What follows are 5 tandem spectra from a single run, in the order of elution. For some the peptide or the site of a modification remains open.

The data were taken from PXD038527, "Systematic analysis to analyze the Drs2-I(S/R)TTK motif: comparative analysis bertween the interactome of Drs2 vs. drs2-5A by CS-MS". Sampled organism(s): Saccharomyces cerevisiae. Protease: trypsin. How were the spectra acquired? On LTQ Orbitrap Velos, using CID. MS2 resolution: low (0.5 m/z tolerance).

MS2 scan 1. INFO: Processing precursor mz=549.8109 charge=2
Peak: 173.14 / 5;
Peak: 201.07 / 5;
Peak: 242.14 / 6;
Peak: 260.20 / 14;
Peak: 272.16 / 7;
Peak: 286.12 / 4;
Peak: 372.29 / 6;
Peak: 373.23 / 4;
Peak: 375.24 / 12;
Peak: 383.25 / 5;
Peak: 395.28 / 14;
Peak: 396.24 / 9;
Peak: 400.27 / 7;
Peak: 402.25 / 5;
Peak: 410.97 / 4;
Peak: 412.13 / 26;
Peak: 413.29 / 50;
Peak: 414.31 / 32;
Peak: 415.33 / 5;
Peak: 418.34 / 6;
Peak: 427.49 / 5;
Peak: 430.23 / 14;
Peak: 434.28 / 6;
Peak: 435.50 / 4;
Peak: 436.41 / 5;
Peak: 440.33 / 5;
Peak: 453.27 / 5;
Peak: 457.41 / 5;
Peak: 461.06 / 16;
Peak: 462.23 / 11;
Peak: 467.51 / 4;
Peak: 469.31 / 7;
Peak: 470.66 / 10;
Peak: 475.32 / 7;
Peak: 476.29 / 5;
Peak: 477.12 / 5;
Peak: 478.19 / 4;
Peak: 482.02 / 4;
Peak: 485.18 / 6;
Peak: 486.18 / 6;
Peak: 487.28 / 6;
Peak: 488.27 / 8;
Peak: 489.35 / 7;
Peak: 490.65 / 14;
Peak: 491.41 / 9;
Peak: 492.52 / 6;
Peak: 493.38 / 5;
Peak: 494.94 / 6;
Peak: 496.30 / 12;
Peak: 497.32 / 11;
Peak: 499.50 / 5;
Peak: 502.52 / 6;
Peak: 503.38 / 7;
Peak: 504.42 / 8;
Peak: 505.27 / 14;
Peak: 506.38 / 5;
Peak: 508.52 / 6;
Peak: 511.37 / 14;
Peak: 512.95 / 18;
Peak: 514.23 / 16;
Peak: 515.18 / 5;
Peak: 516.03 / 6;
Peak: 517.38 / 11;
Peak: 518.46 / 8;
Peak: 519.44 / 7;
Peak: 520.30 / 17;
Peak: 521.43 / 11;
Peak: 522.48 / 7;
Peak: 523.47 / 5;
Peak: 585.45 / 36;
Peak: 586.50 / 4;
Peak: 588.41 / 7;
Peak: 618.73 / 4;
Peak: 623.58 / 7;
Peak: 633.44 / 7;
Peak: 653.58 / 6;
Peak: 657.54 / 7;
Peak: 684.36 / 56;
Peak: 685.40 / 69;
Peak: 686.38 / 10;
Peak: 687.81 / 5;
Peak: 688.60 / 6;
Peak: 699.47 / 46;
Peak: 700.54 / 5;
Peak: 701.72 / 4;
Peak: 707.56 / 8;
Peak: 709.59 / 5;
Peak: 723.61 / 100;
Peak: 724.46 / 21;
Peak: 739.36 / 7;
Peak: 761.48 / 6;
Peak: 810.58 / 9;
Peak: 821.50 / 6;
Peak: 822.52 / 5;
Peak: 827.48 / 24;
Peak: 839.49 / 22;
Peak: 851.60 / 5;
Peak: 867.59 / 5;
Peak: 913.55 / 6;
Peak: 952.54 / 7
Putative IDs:
1. TGLQNPIDIK | 99%
Theoretical neutral mass: 1097.6081 Da
Share of listed intensity explained: 23%
Protein's organism: Saccharomyces cerevisiae
Assignments: y6 (699.47); y5 (585.45); y7 (827.48); b8 (839.49); b7 (724.46); b5 (514.23); y2 (260.20); y3 (375.24); b5-H2O (496.30); y4 (488.27); b3 (272.16); b4 (400.27); b9 (952.54); a4 (372.29); b8-H2O (821.50); b5 isotope (515.18); y6 isotope (700.54); b4-NH3 (383.25); y5 isotope (586.50)

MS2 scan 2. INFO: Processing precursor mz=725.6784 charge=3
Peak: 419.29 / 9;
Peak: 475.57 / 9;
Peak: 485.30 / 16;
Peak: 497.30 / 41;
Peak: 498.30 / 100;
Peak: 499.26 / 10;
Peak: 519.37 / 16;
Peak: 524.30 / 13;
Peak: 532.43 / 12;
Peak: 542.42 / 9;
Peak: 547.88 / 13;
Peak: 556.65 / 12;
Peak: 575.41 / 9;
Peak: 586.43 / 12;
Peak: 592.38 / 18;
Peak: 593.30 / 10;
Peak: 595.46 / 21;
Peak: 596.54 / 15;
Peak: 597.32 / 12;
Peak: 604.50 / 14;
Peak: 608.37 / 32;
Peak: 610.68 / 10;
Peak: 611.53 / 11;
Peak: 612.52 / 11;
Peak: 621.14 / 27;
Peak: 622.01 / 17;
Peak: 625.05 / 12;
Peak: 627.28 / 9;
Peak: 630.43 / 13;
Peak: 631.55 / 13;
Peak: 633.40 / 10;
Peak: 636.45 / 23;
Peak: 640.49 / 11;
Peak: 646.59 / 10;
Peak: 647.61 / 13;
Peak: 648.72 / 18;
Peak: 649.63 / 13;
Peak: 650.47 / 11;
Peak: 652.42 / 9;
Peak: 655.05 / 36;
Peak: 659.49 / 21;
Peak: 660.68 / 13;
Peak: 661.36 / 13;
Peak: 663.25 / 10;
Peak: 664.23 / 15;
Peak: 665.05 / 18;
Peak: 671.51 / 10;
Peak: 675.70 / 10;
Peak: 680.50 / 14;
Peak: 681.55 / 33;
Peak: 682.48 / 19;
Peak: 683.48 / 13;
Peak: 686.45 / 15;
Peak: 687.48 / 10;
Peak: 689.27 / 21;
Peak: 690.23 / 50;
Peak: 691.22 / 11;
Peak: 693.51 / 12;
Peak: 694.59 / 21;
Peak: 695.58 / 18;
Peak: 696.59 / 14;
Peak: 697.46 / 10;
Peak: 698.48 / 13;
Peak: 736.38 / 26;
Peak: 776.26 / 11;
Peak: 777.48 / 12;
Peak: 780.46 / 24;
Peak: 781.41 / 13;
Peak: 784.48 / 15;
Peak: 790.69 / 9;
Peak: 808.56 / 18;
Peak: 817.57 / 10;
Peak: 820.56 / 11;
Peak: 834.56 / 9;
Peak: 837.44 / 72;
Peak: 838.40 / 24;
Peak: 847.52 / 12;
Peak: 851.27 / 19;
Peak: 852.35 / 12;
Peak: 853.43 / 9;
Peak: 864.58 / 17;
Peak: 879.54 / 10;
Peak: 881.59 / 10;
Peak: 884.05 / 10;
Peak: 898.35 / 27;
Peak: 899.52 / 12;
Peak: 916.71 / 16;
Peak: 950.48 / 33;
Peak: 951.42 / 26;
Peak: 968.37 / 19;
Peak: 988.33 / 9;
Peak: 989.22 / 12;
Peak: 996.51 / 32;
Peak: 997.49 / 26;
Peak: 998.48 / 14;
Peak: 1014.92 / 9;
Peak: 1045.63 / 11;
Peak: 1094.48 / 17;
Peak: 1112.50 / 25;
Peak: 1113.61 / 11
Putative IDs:
1. EGVKQPNYFGSMTQC[Carbamidomethyl]STLK | 99%
Theoretical neutral mass: 2174.0136 Da
Share of listed intensity explained: 18%
Protein's organism: Saccharomyces cerevisiae
Assignments: y7 (837.44); y5 (608.37); y6 (736.38); y10 (1112.50); y7 isotope (838.40); y8 (968.37); b15++ (864.58); b14++ (784.48); b11++ (604.50); y11++ (630.43); b5-H2O (524.30); b9++ (532.43); y10 isotope (1113.61); y15++ (881.59); y14++ (817.57)

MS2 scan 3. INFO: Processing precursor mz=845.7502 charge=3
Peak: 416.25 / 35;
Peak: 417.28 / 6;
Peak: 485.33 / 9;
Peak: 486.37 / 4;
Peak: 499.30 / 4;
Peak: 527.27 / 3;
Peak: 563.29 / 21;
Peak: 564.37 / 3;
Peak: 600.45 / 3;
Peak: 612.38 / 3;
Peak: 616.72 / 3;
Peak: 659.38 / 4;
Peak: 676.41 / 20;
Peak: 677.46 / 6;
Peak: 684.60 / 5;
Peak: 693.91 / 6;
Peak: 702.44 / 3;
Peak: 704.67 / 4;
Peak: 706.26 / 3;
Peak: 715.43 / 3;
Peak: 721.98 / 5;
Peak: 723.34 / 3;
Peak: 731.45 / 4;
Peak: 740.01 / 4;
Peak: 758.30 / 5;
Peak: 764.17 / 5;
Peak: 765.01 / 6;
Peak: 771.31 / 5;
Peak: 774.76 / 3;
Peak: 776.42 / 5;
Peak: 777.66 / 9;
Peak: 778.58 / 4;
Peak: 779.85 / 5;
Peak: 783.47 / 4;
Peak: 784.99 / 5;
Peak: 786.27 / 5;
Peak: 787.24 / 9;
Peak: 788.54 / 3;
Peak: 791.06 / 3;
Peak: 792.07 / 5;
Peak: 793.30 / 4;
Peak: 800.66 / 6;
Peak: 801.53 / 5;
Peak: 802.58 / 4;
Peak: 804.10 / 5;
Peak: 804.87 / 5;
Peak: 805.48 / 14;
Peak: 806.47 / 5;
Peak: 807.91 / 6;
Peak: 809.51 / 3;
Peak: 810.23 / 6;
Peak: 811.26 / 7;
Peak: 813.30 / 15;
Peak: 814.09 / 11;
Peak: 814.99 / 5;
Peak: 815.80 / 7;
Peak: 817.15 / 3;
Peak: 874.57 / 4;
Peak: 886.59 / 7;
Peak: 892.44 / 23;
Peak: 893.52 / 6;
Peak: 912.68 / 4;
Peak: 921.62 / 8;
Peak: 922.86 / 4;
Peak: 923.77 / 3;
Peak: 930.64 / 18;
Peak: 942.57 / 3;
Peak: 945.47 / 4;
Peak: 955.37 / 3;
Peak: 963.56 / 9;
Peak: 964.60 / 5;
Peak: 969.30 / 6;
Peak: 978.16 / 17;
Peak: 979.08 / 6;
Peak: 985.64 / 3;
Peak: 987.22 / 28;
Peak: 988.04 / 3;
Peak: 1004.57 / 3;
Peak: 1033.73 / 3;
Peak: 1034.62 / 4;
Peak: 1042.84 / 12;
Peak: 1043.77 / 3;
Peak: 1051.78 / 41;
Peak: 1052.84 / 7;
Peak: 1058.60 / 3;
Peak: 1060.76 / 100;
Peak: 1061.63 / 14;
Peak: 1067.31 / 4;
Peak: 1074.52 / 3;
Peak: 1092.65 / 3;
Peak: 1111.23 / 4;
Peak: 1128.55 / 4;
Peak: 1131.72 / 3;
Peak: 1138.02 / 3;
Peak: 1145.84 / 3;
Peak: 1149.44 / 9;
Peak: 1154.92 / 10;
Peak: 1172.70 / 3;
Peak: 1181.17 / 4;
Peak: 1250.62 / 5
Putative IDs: unassigned

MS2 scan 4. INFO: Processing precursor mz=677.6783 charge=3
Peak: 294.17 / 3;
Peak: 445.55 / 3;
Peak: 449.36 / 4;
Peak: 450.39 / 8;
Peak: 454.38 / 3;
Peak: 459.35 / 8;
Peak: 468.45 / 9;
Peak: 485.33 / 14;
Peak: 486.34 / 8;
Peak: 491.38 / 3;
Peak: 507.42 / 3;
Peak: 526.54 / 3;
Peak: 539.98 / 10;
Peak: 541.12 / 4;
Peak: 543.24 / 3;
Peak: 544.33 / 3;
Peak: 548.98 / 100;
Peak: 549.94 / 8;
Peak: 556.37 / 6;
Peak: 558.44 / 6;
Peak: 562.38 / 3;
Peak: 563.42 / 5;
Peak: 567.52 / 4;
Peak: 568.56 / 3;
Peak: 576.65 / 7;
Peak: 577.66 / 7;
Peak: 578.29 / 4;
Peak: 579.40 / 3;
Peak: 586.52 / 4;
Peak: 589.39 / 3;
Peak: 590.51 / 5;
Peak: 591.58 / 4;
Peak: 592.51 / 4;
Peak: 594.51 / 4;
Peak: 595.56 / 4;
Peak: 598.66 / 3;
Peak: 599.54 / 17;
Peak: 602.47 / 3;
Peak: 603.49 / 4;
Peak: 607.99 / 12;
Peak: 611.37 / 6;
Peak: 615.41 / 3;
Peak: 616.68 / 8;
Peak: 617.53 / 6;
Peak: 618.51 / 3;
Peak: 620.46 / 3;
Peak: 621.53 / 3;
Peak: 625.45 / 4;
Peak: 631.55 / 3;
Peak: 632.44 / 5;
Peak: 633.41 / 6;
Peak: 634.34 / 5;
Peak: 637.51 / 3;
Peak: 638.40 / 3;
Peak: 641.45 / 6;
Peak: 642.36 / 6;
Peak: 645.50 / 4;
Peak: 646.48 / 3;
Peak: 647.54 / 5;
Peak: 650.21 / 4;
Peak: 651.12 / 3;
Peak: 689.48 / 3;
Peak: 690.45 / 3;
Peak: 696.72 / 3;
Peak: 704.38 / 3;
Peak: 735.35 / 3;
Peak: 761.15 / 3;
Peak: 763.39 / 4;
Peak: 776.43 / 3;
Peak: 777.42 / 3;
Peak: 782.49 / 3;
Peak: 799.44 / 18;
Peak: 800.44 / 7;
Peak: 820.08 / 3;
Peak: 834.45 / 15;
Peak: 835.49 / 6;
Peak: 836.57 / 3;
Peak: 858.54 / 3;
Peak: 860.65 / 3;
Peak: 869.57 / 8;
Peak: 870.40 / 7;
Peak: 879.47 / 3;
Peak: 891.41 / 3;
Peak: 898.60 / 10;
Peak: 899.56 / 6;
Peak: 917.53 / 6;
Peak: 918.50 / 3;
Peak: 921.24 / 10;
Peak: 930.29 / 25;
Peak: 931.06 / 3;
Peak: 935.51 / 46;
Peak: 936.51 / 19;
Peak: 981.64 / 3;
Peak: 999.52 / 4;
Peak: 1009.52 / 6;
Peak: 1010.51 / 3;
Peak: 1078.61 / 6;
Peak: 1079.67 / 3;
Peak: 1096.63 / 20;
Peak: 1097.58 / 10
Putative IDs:
1. TASGRFDVTPTVQDYVFK | 99%
Theoretical neutral mass: 2030.0109 Da
Share of listed intensity explained: 53%
Protein's organism: Saccharomyces cerevisiae
Assignments: y9++ (548.98); b9 (935.51); y16++ (930.29); y9 (1096.63); b9 isotope (936.51); y6 (799.44); y10++ (599.54); b8 (834.45); b12-H2O++ (607.99); y9-H2O++ (539.98); y16-H2O++ (921.24); y9 isotope (1097.58); y7 (898.60); b9++ (468.45); b16++ (869.57); y6 isotope (800.44); y4 (556.37); b8 isotope (835.49); y7 isotope (899.56); y8 (999.52); b7 (735.35); y2 (294.17)

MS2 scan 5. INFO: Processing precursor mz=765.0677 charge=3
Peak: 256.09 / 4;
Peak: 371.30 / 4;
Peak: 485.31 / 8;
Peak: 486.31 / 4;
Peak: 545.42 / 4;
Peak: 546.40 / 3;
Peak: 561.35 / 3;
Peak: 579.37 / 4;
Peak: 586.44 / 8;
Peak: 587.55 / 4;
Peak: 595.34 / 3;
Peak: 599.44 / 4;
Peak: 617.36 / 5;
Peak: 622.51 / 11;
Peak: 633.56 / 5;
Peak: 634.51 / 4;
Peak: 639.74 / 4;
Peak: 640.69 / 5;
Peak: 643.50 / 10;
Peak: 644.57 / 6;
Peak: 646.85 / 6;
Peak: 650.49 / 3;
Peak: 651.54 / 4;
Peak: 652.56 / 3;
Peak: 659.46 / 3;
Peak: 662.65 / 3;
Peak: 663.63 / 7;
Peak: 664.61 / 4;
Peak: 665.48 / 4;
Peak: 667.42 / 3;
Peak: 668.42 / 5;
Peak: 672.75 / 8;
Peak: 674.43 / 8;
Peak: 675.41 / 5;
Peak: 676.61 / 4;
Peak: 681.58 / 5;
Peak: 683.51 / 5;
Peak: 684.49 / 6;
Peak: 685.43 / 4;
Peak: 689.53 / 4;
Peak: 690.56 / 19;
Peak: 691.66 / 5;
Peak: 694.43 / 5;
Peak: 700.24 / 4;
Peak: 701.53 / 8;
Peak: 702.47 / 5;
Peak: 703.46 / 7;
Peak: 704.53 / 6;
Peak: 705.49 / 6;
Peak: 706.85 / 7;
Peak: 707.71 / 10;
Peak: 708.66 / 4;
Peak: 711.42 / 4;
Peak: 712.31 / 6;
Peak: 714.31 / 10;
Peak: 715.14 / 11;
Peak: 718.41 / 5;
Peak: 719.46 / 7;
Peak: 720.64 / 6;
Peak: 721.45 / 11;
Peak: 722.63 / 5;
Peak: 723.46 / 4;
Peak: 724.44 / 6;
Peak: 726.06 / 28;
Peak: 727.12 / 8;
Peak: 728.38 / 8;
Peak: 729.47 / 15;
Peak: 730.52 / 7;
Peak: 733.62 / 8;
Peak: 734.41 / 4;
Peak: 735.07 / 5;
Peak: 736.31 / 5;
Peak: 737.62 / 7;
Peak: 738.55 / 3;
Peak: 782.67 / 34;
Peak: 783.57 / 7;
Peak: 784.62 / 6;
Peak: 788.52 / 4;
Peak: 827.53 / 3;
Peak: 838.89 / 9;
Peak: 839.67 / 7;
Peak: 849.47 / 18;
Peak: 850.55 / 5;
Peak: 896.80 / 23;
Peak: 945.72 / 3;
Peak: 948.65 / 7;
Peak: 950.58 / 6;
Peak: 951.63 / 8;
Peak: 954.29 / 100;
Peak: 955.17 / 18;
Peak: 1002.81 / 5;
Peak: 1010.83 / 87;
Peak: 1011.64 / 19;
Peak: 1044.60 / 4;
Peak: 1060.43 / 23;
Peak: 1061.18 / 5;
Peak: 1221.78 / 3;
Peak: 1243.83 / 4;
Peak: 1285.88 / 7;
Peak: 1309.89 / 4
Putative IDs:
1. SSVIDDIIASNDILYNDKLGK | 99%
Theoretical neutral mass: 2292.1849 Da
Share of listed intensity explained: 41%
Protein's organism: Saccharomyces cerevisiae
Assignments: y17++ (954.29); y18++ (1010.83); y14++ (782.67); y13++ (726.06); y19++ (1060.43); y16++ (896.80); y12++ (690.56); y15++ (838.89); b13++ (672.75); y6 (674.43); y8 (950.58); y11++ (646.85); b6 (617.36)